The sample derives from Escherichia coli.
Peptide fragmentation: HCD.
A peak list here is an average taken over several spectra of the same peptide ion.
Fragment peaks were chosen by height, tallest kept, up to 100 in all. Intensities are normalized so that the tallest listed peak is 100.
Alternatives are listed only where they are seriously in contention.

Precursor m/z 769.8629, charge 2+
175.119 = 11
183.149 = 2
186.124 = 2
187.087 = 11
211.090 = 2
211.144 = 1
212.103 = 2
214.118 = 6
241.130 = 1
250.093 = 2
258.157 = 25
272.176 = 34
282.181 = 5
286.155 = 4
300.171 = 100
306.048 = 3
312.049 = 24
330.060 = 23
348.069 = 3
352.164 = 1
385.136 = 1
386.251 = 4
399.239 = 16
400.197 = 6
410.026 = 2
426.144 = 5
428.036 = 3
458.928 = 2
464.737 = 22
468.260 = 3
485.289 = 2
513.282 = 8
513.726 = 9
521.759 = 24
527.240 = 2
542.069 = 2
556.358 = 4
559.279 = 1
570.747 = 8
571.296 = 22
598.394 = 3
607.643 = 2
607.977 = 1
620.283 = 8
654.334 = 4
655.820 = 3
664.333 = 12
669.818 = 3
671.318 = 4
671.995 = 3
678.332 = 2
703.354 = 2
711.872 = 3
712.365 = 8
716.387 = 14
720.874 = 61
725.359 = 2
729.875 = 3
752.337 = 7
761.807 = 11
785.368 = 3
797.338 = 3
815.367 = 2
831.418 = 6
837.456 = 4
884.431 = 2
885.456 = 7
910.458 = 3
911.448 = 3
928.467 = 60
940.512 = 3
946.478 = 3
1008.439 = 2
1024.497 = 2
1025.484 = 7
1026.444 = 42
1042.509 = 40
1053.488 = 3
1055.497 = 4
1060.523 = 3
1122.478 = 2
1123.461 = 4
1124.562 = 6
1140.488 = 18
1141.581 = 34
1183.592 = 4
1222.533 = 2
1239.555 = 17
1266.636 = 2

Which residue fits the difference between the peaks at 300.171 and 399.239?
A residue mass of 99.068, that of valine (V), matches the observed gap of 99.068.

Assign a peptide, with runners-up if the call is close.
LWVNPDC[+57.0215]GLKT[+79.9663]R, 99%

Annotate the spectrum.
b2 300.171; p-H3PO4++ 720.874; y8-H3PO4 928.467; y8 1026.444; y9-H3PO4 1042.509; y10-H3PO4 1141.581; a2 272.176; y2-H3PO4 258.157; y9-H3PO4++ 521.759; y10-H3PO4++ 571.296; y8-H3PO4++ 464.737; y9 1140.488; y10 1239.555; b3 399.239; y6-H3PO4 716.387; y11-H3PO4++ 664.333; y1 175.119; y8++ 513.726; y9++ 570.747; y10++ 620.283; b4 513.282; internal WVN 400.197; y7-H3PO4 831.418; internal VN 214.118; y5 654.334; y9-NH3 1123.461; internal WV 286.155; y3-H3PO4 386.251; internal PDC[+57.0215]GLK 671.318; y5-H3PO4 556.358; b9 1055.497; b10 1183.592; y6-NH3 797.338; y8-H2O 1008.439; a4 485.289; y9-H2O 1122.478; internal NP 212.103; b6 725.359; y10-NH3 1222.533; b11-H3PO4 1266.636; internal VN-CO 186.124

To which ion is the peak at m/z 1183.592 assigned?
m/z: 1183.592 | Ion: b10 | Description: the first 10 residues (LWVNPDCGLK), charge 1+

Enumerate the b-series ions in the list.
b2, b3, b4, b6, b9 and b10.